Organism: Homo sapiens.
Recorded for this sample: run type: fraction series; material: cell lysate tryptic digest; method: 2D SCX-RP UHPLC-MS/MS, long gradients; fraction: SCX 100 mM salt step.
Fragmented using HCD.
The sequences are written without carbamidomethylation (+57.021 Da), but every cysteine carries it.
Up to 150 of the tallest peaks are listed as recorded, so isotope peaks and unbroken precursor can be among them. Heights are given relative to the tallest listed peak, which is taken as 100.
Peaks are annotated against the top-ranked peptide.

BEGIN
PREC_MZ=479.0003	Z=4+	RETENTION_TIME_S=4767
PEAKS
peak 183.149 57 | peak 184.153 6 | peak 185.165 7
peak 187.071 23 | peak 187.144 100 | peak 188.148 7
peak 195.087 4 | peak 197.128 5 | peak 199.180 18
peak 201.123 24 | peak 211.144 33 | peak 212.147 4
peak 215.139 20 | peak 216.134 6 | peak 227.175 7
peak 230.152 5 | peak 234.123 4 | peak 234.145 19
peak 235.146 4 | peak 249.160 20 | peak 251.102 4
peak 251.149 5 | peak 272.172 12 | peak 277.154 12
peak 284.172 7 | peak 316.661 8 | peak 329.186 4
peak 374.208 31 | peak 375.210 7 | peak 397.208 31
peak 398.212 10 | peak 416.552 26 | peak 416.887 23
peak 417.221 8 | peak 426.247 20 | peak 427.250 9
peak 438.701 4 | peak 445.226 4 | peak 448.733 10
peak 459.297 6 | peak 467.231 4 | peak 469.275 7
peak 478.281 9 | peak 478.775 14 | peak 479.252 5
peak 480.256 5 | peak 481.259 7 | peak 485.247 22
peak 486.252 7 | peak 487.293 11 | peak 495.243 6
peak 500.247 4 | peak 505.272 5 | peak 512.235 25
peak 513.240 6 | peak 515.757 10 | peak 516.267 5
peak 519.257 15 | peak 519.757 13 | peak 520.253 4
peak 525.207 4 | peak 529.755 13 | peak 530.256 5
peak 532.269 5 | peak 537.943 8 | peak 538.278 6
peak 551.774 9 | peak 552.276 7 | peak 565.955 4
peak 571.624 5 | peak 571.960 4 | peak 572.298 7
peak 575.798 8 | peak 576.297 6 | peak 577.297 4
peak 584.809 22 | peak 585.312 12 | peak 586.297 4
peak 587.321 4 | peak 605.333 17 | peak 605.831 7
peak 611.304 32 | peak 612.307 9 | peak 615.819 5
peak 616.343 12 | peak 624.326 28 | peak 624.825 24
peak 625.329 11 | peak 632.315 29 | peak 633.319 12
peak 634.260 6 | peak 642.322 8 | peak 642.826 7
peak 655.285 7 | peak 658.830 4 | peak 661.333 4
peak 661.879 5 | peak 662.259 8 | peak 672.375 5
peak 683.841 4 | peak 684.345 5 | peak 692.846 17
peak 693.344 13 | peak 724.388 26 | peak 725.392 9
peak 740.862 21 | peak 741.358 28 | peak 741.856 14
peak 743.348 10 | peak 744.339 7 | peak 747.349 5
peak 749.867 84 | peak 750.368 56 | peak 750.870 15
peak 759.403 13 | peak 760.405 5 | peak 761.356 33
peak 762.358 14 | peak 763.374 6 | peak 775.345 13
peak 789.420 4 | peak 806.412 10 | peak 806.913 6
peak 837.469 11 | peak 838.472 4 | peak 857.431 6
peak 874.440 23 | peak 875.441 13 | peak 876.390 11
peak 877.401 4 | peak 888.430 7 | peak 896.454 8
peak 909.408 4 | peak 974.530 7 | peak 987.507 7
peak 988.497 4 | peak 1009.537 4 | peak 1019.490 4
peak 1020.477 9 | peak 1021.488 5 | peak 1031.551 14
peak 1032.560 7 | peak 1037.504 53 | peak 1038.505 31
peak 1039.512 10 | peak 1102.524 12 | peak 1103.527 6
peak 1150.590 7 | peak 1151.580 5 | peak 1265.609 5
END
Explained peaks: 234.15 -> y2, 397.21 -> y3, 512.24 -> y4, 611.30 -> y5, 724.39 -> y6, 837.47 -> y7, 974.53 -> y8, 1031.55 -> y9, 584.81 -> y10 2+, 642.32 -> y11 2+, 692.85 -> y12 2+, 749.87 -> y13 2+, 500.25 -> y13 3+, 806.41 -> y14 2+, 537.94 -> y14 3+, 571.62 -> y15 3+, 201.12 -> b2, 216.13 -> y2-H2O, 1150.59 -> y10-H2O, 1151.58 -> y10-NH3, 575.80 -> y10-H2O 2+, 683.84 -> y12-H2O 2+, 740.86 -> y13-H2O 2+, 741.36 -> y13-NH3 2+, 529.76 -> b10-H2O 2+, 586.30 -> b11-H2O 2+, 235.15 -> y2 13C, 398.21 -> y3 13C, 513.24 -> y4 13C, 530.26 -> b10-H2O 2+ 13C, 538.28 -> y14 3+ 13C, 571.96 -> y15 3+ 13C, 572.30 -> y15 3+ 13C2, 576.30 -> y10-H2O 2+ 13C, 585.31 -> y10 2+ 13C, 612.31 -> y5 13C, 642.83 -> y11 2+ 13C, 684.35 -> y12-H2O 2+ 13C, 693.34 -> y12 2+ 13C, 725.39 -> y6 13C, 741.86 -> y13-NH3 2+ 13C, 750.37 -> y13 2+ 13C, 750.87 -> y13 2+ 13C2, 806.91 -> y14 2+ 13C, 838.47 -> y7 13C, 1032.56 -> y9 13C
Hits:
1) SLTLNTN(+0.98)HGHILVDYSK | 98%
PTMs: deamidation on N7; Monoisotopic mass: 1911.9690 Da; Share of listed intensity explained: 35%; Species: Homo sapiens; Residues the ladder does not order: S1-L2, S16-K17